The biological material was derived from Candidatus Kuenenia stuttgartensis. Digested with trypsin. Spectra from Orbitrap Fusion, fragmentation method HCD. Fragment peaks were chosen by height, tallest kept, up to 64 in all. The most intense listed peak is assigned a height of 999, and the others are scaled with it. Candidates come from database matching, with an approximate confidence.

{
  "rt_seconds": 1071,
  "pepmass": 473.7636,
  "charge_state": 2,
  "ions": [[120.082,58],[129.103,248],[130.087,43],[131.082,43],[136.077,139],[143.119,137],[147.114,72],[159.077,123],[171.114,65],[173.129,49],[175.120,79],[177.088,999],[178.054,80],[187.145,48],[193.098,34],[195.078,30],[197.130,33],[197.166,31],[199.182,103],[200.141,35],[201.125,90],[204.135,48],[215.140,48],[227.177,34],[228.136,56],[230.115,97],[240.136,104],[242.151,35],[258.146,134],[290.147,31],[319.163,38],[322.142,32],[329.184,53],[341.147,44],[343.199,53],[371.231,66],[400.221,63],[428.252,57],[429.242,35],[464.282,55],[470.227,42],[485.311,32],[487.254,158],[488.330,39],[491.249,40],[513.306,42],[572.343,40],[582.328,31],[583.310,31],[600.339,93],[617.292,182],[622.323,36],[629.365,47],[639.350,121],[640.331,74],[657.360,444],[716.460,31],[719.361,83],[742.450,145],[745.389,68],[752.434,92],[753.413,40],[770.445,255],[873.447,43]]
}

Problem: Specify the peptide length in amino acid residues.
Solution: Residue count: 9.

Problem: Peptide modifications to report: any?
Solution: Negative.

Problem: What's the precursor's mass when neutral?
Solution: 945.513 Da, found by subtracting 1.00728 from the m/z and multiplying the difference by 2.

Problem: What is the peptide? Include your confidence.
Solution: KETQLGISA
Match confidence: 99%

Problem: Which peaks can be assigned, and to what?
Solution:
143.119 → int(LG-CO)
159.077 → y2-H2O+
171.114 → int(LG)
173.129 → int(IS-CO)
177.088 → y2+
201.125 → int(IS)
230.115 → int(TQ)
240.136 → b2-H2O+
242.151 → int(QL)
258.146 → b2+
329.184 → b6++
343.199 → int(TQL)
371.231 → int(LGIS)
400.221 → int(TQLG)
429.242 → b8++
470.227 → b4-NH3+
487.254 → b4+
572.343 → a5+
582.328 → b5-H2O+
583.310 → b5-NH3+
600.339 → b5+
629.365 → a6+
639.350 → b6-H2O+
640.331 → b6-NH3+
657.360 → b6+
742.450 → a7+
752.434 → b7-H2O+
753.413 → b7-NH3+
770.445 → b7+

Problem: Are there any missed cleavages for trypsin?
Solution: 1, located after K1.

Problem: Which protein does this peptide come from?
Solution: Uncharacterized protein (kuste3558, Q1Q2S9, Kuenenia stuttgartiensis), residues 518 to 526 (other genes whose proteins hold it: 2).